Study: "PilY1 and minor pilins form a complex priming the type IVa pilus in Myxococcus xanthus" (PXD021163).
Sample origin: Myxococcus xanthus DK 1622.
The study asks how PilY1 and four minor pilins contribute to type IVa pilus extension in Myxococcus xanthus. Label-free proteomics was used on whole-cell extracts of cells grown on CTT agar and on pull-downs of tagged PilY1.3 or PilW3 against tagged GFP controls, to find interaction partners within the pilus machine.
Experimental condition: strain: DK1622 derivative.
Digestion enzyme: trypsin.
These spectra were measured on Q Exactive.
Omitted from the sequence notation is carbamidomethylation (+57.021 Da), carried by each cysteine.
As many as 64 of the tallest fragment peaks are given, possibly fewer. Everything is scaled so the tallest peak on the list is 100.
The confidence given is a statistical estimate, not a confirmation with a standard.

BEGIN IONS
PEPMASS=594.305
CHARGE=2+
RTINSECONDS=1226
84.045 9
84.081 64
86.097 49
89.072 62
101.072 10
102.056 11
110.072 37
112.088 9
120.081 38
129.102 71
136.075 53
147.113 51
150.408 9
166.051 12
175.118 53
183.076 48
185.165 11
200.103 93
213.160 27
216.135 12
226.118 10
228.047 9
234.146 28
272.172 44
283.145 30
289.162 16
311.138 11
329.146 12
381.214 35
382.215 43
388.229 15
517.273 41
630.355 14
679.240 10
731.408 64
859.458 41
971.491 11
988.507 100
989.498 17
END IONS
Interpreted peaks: 175.118 -> y1 +R | 388.229 -> y3 +NV | 517.273 -> y4 +E | 630.355 -> y5 +L | 731.408 -> y6 +T | 859.458 -> y7 +Q | 988.507 -> y8 +E | 200.103 -> b2 +AQ | 329.146 -> b3 +E | 971.491 -> y8-NH3 | 183.076 -> b2-NH3 | 311.138 -> b3-H2O | 84.045 -> immonium E-H2O | 86.097 -> immonium L/I | 101.072 -> immonium Q | 102.056 -> immonium E | 112.088 -> immonium R-NH3
Putative peptide: AQEQTLENVR
Estimated confidence: 99%
PTMs: none | Formula: C48H82N16O19 | Calculated mass: 1186.5942 Da | Backbone bonds with an ion: 7 of 9 | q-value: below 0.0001 | Species: Myxococcus xanthus | Neutral mass: 1186.595 Da